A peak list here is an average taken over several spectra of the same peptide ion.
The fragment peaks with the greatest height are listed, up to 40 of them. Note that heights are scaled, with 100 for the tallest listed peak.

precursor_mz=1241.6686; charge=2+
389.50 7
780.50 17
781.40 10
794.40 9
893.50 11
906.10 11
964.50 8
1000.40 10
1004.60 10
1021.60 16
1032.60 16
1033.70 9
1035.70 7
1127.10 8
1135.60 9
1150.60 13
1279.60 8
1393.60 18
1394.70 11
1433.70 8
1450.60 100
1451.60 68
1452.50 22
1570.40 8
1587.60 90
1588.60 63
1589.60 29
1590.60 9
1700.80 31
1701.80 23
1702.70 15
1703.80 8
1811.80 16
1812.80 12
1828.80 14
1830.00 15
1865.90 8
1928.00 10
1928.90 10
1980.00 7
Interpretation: VLSLAAVQLHGNEEQLYIDTLR [confident, 99%]
Modifications: none | Molecular formula: C110H180N30O35 | Intensity explained: 84% | Cleavages seen: 15 of 21 | Source protein: Tryptophan biosynthesis protein TrpCF (trpC, P00909) | Location: 326-347
Fragment assignments: 780.50: y6; 781.40: y6 isotope; 794.40: y13^2+; 893.50: y7; 906.10: y15-18^2+; 964.50: y16^2+; 1000.40: y17^2+; 1004.60: a10; 1021.60: y8; 1032.60: b10; 1033.70: b10 isotope; 1035.70: y18^2+; 1135.60: y20^2+; 1150.60: y9; 1279.60: y10; 1393.60: y11; 1394.70: y11 isotope; 1450.60: y12; 1451.60: y12 isotope; 1587.60: y13; 1588.60: y13 isotope; 1700.80: y14; 1701.80: y14 isotope; 1811.80: y15-17; 1812.80: y15-17 isotope; 1828.80: y15; 1830.00: y15 isotope; 1865.90: b17; 1928.00: y16; 1928.90: y16 isotope

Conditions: organism=Escherichia coli. Fragmentation by CID. Fragment masses are of low resolution, good to about 0.5 m/z.